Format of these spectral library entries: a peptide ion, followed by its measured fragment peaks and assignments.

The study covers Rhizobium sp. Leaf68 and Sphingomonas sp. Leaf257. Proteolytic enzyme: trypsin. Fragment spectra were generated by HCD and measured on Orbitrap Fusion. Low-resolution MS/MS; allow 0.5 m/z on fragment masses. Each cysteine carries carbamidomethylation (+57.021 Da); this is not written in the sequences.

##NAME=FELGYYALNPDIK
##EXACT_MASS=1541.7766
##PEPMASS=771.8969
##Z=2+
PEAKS
• 1154.72 — 4 y10 isotope
• 1153.63 — 8 y10
• 1096.58 — 11 y9
• 934.45 — 10 y8 isotope
• 933.50 — 59 y8
• 820.75 — 4
• 816.41 — 6 a7
• 808.16 — 5
• 795.39 — 4
• 789.44 — 4
• 778.75 — 4
• 766.38 — 6
• 759.66 — 6
• 745.45 — 4
• 728.40 — 5
• 722.32 — 4
• 714.37 — 4
• 700.44 — 10 y6 isotope
• 699.44 — 29 y6
• 682.69 — 3
• 681.30 — 4
• 674.28 — 4
• 665.33 — 3
• 647.41 — 4
• 646.41 — 6
• 629.43 — 5
• 624.37 — 4
• 620.41 — 4
• 612.39 — 5
• 611.44 — 4
• 610.47 — 7
• 589.27 — 5
• 587.39 — 7 y5 isotope
• 586.42 — 23 y5
• 582.35 — 15 a5
• 575.49 — 6
• 570.60 — 6
• 568.29 — 5
• 565.18 — 5
• 564.33 — 3
• 551.84 — 5
• 540.25 — 4
• 535.22 — 4
• 525.95 — 15
• 516.32 — 4
• 512.05 — 8
• 511.13 — 3
• 509.21 — 5
• 508.30 — 7
• 497.27 — 7
• 490.56 — 4
• 479.32 — 4
• 478.46 — 4
• 473.28 — 12 y4 isotope
• 472.27 — 58 y4
• 469.25 — 8
• 463.29 — 5
• 455.16 — 11 y4-NH3
• 454.23 — 6 y4-H2O
• 447.19 — 9 b4
• 445.18 — 4
• 442.26 — 4
• 440.22 — 7
• 419.20 — 5 a4
• 417.22 — 6
• 405.29 — 4
• 402.30 — 4
• 395.16 — 10
• 390.20 — 6 b3
• 384.12 — 6
• 375.32 — 4 y3
• 372.23 — 4 b3-H2O
• 368.24 — 6
• 367.14 — 4
• 334.16 — 13
• 327.05 — 7
• 326.11 — 5
• 300.31 — 7
• 299.18 — 6
• 289.14 — 5
• 283.15 — 5
• 278.10 — 6
• 277.11 — 100 b2
• 261.19 — 6
• 260.13 — 26 y2
• 250.06 — 6
• 249.08 — 62 a2
• 241.95 — 5
• 233.21 — 6
• 221.09 — 3
• 213.06 — 8
• 205.12 — 5
• 186.03 — 6
• 171.10 — 4
• 147.07 — 12 y1
• 143.03 — 4
• 136.06 — 34 immonium Y
• 130.13 — 5
• 129.14 — 7 y1-H2O
• 120.08 — 64
Est. probability: 99%